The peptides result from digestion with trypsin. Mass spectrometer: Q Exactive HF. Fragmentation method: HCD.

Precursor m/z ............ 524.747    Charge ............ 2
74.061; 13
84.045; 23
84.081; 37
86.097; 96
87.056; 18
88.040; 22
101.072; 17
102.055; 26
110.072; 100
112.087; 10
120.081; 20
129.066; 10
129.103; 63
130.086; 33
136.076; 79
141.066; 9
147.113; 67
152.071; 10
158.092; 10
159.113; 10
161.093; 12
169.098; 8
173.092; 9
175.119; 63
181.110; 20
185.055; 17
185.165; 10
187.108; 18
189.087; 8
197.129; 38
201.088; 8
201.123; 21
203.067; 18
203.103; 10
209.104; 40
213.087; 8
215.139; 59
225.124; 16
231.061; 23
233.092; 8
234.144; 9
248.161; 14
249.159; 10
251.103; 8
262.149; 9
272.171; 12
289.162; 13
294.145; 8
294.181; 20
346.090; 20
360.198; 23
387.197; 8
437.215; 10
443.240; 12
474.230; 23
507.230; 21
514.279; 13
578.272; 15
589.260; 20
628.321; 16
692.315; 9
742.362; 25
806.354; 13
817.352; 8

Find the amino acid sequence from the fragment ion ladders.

A neutral mass of 1047.479 Da follows from the precursor at m/z 524.747 with charge 2+.

y ions, from the C-terminus, starting at water plus a proton (19.018):
y1 175.119: +156.101 = R
y2 289.162: +114.043 = N
y3 360.198: +71.036 = A
y4 507.230: +147.032 = M(+15.99)
y5 578.272: +71.042 = A
y6 692.315: +114.043 = N
y7 806.354: +114.039 = N
Subtracting the last y ion from MH+: 242.13 = perhaps E + L/I, or K + N (order unknown)

That gives <242.13>NNAM(ox)ANR; these steps do not settle the rest.

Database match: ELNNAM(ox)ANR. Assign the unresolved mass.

242.13 = EL (calculated 242.127)
Peptide mass: 1047.477 Da (calculated).

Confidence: firm
Interpreted peaks: 84.045 -> immonium E-H2O | 86.097 -> immonium L/I | 87.056 -> immonium N | 102.055 -> a1 | 112.087 -> immonium R-NH3 | 158.092 -> y1-NH3 | 175.119 -> y1 | 215.139 -> a2 | 225.124 -> b2-H2O | 289.162 -> y2 | 360.198 -> y3 | 443.240 -> y4-CH4SO | 507.230 -> y4 | 578.272 -> y5 | 628.321 -> y6-CH4SO | 692.315 -> y6 | 742.362 -> y7-CH4SO | 806.354 -> y7